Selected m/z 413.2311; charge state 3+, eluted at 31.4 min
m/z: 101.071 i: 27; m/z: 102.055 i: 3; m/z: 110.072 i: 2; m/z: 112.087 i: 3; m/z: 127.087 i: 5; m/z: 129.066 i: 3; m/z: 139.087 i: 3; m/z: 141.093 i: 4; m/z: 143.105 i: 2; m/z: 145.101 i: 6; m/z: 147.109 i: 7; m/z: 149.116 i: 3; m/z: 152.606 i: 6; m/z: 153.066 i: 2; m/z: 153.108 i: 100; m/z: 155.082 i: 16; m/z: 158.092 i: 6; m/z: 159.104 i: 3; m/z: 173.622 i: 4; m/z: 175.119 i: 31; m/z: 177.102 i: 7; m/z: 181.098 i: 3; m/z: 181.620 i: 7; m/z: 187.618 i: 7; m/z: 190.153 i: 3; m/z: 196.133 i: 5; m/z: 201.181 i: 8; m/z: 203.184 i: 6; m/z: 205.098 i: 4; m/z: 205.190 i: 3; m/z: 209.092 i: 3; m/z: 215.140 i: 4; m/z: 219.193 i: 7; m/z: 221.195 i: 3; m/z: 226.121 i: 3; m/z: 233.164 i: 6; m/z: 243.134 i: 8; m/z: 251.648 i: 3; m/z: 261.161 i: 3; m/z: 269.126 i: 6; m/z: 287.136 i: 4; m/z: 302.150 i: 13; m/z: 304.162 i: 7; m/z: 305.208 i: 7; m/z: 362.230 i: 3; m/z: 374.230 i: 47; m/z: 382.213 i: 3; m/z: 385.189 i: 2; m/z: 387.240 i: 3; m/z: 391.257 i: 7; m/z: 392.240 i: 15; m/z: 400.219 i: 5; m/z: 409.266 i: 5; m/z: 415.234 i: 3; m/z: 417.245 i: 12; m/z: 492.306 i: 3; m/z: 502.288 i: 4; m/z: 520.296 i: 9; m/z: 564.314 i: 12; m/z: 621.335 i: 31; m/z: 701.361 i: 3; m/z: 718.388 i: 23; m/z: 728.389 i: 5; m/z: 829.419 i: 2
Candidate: [+304.2054]-SQPGFLER
Confidence: 0.99
Precursor error: -4.4 ppm
Explained intensity: 34%
Bond coverage: 6 of 7
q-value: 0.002
Protein: Transmembrane protein 43 (TMEM43, A0A8C2S8J4)
Protein's organism: Capra hircus
Observed mass: 1236.671 Da
Matched peaks: 101.07 is imm. Q, 102.06 is imm. E, 112.09 is imm. R-NH3, 158.09 is y1-NH3, 175.12 is y1, 287.14 is y2-NH3, 302.15 is internal PGF, 304.16 is y2, 400.22 is y3-NH3, 415.23 is internal PGFL, 417.25 is y3, 492.31 is a2, 502.29 is b2-H2O, 564.31 is y4, 621.34 is y5, 701.36 is y6-NH3, 718.39 is y6, 829.42 is y7-NH3

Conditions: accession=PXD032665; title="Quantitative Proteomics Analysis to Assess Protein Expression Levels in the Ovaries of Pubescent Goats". In terms of species, the sample is from Capra hircus. Sample details: strain: Anhui white goat; material: ovary; itraq mix: prepubertal and pubertal ovaries. Proteins were subjected to digestion with trypsin. Acquisition was done on Q Exactive HF.